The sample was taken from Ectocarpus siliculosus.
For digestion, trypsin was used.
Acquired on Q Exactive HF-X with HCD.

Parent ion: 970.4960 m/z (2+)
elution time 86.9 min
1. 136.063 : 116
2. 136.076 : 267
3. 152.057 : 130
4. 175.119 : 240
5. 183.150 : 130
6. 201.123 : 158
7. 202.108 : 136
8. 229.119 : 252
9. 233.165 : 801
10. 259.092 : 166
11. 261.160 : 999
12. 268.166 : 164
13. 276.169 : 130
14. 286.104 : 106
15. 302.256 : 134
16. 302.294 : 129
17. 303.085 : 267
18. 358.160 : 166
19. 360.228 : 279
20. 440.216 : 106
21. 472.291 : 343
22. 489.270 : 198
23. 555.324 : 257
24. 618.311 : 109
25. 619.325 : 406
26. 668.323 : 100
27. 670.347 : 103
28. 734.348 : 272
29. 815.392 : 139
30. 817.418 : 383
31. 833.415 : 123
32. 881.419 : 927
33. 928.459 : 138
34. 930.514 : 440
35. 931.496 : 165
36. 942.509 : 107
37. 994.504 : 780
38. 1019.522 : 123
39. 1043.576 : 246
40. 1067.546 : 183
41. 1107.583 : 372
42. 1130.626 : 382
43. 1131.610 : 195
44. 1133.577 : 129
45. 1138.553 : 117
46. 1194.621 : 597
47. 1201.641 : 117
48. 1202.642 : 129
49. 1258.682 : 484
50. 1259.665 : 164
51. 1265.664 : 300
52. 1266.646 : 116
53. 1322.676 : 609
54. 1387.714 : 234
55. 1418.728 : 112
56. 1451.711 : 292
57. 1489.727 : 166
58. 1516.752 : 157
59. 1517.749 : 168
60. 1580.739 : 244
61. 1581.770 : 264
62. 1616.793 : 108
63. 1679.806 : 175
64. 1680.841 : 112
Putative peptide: FIVEEGASLIFDM[Oxidation]PVTR - 0.99
Modified residues: oxidation on M13 | Formula: C88H138N20O27S | Calculated mass: 1938.9761 Da | Precursor error: +0.7 ppm | Matched intensity: 68% | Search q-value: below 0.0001 | From protein: Uncharacterized protein (Esi_0115_0034, D7FHY2) | Species: Ectocarpus siliculosus | Neutral mass: 1938.977 Da | Residues whose order the peaks leave open: F1-I2, P14-V15
Labelled peaks: y(1)+ (175.12), internal-SL (201.12), internal-VE (229.12), a(2)+ (233.17), internal-EE (259.09), b(2)+ (261.16), y(2)+ (276.17), internal-VEE (358.16), b(3)+ (360.23), y(4)+ (472.29), b(4)+ (489.27), y(5)-CH4SO+ (555.32), b(5)+ (618.31), y(5)+ (619.33), y(6)+ (734.35), b(8)-H2O+ (815.39), y(7)-CH4SO+ (817.42), b(8)+ (833.42), y(7)+ (881.42), b(9)-H2O+ (928.46), y(8)+ (994.50), y(9)+ (1107.58), y(10)-CH4SO+ (1130.63), y(10)+ (1194.62), y(12)-CH4SO+ (1258.68), y(11)+ (1265.66), y(12)+ (1322.68), y(13)-CH4SO+ (1387.71), y(13)+ (1451.71), y(14)+ (1580.74), y(15)+ (1679.81)